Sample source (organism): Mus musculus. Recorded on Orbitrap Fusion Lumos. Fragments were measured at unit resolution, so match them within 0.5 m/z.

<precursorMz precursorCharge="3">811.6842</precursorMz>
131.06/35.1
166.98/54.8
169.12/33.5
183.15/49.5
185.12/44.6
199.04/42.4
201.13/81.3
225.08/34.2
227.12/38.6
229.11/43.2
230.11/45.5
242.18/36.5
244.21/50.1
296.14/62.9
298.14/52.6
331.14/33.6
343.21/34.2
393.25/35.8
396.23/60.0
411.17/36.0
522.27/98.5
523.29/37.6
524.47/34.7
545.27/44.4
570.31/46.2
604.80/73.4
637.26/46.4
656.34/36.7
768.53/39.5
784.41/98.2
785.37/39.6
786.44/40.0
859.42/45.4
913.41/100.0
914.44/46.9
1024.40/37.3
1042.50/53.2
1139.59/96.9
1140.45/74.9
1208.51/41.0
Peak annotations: no ion series assigned
Peptide matches: unknown